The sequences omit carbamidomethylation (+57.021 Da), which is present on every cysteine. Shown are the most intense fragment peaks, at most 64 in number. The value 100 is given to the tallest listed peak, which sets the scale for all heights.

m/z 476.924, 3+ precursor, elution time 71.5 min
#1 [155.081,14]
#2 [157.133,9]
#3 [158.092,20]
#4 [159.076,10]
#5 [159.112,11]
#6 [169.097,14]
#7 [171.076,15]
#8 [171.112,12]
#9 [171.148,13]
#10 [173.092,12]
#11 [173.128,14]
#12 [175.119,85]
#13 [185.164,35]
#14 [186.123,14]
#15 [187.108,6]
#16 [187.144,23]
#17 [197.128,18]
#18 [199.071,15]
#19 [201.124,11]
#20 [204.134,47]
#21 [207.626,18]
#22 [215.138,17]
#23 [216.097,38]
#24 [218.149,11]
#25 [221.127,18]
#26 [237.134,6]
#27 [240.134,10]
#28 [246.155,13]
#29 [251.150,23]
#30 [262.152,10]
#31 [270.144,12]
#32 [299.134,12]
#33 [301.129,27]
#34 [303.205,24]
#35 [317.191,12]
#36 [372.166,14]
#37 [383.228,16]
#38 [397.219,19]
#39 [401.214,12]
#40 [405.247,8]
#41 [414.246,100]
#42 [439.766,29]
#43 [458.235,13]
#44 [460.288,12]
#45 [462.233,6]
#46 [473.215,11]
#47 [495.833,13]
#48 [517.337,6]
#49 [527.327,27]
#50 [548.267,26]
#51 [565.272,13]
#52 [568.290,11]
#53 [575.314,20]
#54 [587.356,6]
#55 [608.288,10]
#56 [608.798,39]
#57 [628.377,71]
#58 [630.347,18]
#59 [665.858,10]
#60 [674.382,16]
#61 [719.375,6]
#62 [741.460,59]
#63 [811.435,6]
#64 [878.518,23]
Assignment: TNTAYHLTLPAAR (firm)
Modified residues: none
Chemical formula: C63H101N19O19
Monoisotopic mass: 1427.7521 Da
Bonds covered: 9 of 12
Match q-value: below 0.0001
From protein: N-formylglutamate amidohydrolase family protein (SPO3282, Q5LNC9)
Species: Ruegeria pomeroyi
Residues the ladder does not order: T1-N2, T3-Y5
Peak annotations:
internal TA-H2O 155.081
y1-NH3 158.092
internal PA 169.097
internal TA 173.092
y1 175.119
internal LT-CO 187.144
internal LT-H2O 197.128
b2-NH3 199.071
y4²⁺ 207.626
internal LT 215.138
b2 216.097
internal PAA 240.134
y2 246.155
internal HL 251.150
b3-H2O 299.134
internal YH 301.129
y3 317.191
internal AYH 372.166
internal TLPA 383.228
y4-NH3 397.219
y4 414.246
y8²⁺ 439.766
internal TAYH 473.215
y5 527.327
y6 628.377
y7 741.460
y8 878.518

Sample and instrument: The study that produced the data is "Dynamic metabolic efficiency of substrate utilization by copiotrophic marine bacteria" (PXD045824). Species in the dataset: Alteromonas macleodii and Ruegeria pomeroyi DSS-3. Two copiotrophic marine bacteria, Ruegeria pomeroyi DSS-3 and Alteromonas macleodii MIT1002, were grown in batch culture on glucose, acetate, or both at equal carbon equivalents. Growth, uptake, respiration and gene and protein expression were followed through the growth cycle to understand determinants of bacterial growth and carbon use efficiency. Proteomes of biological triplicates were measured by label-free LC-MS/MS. Conditions of this sample: strain: DSS-3; material: cells; medium: acetate. Digestion: trypsin. Acquisition was done on Orbitrap Fusion.